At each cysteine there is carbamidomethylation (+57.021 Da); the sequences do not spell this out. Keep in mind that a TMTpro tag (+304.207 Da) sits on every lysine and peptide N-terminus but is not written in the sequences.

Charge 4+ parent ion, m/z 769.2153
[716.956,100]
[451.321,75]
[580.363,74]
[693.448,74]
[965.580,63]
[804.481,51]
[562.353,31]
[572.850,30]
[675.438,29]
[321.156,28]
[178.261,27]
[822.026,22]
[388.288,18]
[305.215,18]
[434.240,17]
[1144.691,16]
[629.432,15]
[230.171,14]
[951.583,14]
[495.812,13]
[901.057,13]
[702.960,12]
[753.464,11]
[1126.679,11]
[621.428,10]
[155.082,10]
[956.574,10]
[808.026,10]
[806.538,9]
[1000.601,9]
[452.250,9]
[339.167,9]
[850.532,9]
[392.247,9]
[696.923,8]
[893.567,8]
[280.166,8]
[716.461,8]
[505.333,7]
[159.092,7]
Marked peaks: 451.321: y1 +K, 580.363: y2 +E, 693.448: y3 +L, 806.538: y4 +I, 893.567: y5 +S, 495.812: y6²⁺ +P, 1144.691: y8 +PG, 572.850: y8²⁺, 392.247: b1 +S, 505.333: b2 +L, 562.353: b3 +G, 675.438: b4 +I, 804.481: b5 +E, 1000.601: b7 +PV, 716.956: b8²⁺ +K, 822.026: b10²⁺ +PI, 850.532: b11²⁺ +G, 901.057: b12²⁺ +T, 965.580: b13²⁺ +E, 1126.679: y8-H2O, 956.574: b13-H2O²⁺, 155.082: int PG, 339.167: int PGPS, 452.250: int PGPSI, 629.432: int PVK, 305.215: tag ion
Suggested sequence: SLGIEPVKPIGTEPGPSILEK (confidence 99%)
Chemical formula: C122[13C]21H240N26[15N]6O40
Monoisotopic mass: 3072.8256 Da
Explained intensity: 79%
Protein match: Cardiomyopathy-associated protein 5 (Cmya5, Q70KF4)
Measured neutral mass: 3072.832 Da
Order taken from the database: P6-V7, P9-I10, P14-G15

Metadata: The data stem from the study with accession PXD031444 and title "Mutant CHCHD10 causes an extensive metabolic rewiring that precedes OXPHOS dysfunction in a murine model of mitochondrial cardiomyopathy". The sample is from Mus musculus. Experimental condition: material: heart. Proteolysis: trypsin. Instrument: Orbitrap Fusion Lumos, HCD.